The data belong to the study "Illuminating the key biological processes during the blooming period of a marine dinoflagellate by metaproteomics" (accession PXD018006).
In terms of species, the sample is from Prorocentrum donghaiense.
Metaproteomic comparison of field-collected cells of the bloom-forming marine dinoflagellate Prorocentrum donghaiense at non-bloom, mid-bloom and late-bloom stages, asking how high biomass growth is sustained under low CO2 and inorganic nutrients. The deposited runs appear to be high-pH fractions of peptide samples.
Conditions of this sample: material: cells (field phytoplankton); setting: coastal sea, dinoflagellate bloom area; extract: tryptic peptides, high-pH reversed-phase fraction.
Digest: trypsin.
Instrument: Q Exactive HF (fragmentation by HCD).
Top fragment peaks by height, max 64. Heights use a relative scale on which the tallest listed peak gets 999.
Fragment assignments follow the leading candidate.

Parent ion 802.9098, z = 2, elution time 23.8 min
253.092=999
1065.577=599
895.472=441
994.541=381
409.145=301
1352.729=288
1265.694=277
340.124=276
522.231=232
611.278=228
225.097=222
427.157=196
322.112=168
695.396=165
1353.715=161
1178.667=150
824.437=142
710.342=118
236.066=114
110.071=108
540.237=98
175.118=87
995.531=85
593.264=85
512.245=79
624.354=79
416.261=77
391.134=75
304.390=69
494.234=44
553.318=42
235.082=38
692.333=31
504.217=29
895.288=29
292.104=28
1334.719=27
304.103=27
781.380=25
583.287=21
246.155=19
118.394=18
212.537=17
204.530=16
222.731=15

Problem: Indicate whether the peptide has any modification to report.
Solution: None to report.

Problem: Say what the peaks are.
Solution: y1 at 175.118; y2 at 246.155; y4 at 416.261; y5 at 553.318; y6 at 624.354; y7 at 695.396; y8 at 824.437; y9 at 895.472; y10 at 994.541; y11 at 1065.577; y12 at 1178.667; y13 at 1265.694; y14 at 1352.729; b2 at 253.092; b3 at 340.124; b4 at 427.157; b5 at 540.237; b6 at 611.278; b7 at 710.342; b8 at 781.380; y14-H2O at 1334.719; b2-H2O at 235.082; b3-H2O at 322.112; b4-H2O at 409.145; b5-H2O at 522.231; b6-H2O at 593.264; b7-H2O at 692.333; a2 at 225.097; a5 at 512.245; Imm-H at 110.071

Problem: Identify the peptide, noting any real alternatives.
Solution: DHSSIAVAEAAHGLAR
Chance of being right: 99%